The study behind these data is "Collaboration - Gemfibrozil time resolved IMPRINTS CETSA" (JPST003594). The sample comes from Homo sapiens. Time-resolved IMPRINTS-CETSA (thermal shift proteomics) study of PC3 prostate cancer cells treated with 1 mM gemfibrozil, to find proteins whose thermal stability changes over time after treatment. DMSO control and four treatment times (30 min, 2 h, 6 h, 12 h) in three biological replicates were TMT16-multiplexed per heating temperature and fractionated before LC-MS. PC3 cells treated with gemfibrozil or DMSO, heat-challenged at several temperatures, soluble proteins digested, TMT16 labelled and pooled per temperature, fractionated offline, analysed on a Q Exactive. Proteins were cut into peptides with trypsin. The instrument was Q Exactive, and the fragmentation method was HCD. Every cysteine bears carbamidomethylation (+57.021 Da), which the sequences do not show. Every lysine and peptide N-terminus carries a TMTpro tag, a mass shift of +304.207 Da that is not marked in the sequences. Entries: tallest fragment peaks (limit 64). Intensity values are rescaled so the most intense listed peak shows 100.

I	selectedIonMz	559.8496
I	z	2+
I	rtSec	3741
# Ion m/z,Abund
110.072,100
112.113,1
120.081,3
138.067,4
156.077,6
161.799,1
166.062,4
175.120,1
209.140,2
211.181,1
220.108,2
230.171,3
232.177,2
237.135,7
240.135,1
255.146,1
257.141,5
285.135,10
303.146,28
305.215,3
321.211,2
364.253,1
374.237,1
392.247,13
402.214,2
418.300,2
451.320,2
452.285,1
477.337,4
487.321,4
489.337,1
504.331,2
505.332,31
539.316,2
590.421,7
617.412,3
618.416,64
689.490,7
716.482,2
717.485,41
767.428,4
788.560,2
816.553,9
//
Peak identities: 110.072 imm. H, 120.081 imm. F, 209.140 internal VH-CO, 237.135 internal VH, 285.135 y2-H2O, 303.146 y2, 305.215 cleaved tag, 364.253 a1, 392.247 b1, 402.214 y3, 477.337 a2, 487.321 b2-H2O, 505.332 b2, 590.421 a3, 618.416 b3, 689.490 a4, 717.485 b4, 788.560 a5, 816.553 b5
Likeliest peptide: SLLVVHF (95%)
Modified residues: only the fixed ones | Chemical formula: C48[13C]7H88N10[15N]2O12 | Theoretical neutral mass: 1117.6820 Da | Error: +2.3 ppm | Share of listed intensity explained: 86% | Backbone bonds with an ion: 5 of 6 | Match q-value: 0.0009 | Protein: Glutaredoxin-3 (GLRX3, O76003) | Location: 32-38 | Specificity: one end was not made by the enzyme